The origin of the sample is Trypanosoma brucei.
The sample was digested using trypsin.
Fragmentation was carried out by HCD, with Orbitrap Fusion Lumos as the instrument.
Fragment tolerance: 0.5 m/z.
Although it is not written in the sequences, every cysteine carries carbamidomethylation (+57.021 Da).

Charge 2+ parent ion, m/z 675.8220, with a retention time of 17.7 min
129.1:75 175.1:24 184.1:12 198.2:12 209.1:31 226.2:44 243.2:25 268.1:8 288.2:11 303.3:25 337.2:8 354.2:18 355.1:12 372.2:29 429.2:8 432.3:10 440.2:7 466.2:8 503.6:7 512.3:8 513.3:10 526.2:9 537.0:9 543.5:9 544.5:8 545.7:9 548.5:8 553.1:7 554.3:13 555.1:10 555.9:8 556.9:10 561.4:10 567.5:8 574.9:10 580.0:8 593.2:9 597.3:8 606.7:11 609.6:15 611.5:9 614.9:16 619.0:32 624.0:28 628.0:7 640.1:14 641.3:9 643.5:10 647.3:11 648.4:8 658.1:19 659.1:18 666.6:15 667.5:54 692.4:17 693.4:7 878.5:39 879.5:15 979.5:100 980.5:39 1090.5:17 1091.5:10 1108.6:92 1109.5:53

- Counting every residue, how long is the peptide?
  11 residues in total.

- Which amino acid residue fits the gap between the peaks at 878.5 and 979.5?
  Here the gap is 101.0, a match for threonine (T) with its residue mass of 101.0.

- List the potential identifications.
  NKETGEMEEKR
Match confidence: 99%

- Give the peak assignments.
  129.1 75 unknown
175.1 24 y1
184.1 12 unknown
198.2 12 unknown
209.1 31 unknown
226.2 44 b2-NH3
243.2 25 b2
268.1 8 unknown
288.2 11 unknown
303.3 25 y2
337.2 8 unknown
354.2 18 b3-H2O
355.1 12 unknown
372.2 29 b3
429.2 8 unknown
432.3 10 y3
440.2 7 unknown
466.2 8 unknown
503.6 7 unknown
512.3 8 b5-H2O
513.3 10 b5-NH3
526.2 9 unknown
537.0 9 unknown
543.5 9 unknown
544.5 8 unknown
545.7 9 unknown
548.5 8 unknown
553.1 7 unknown
554.3 13 unknown
555.1 10 unknown
555.9 8 unknown
556.9 10 unknown
561.4 10 y4
567.5 8 unknown
574.9 10 unknown
580.0 8 b10-H2O²⁺
593.2 9 unknown
597.3 8 unknown
606.7 11 unknown
609.6 15 unknown
611.5 9 unknown
614.9 16 unknown
619.0 32 y10²⁺
624.0 28 unknown
628.0 7 unknown
640.1 14 unknown
641.3 9 unknown
643.5 10 unknown
647.3 11 unknown
648.4 8 unknown
658.1 19 unknown
659.1 18 unknown
666.6 15 unknown
667.5 54 unknown
692.4 17 y5
693.4 7 y5 isotope
878.5 39 y7
879.5 15 y7 isotope
979.5 100 y8
980.5 39 y8 isotope
1090.5 17 y9-H2O
1091.5 10 unknown
1108.6 92 y9
1109.5 53 y9 isotope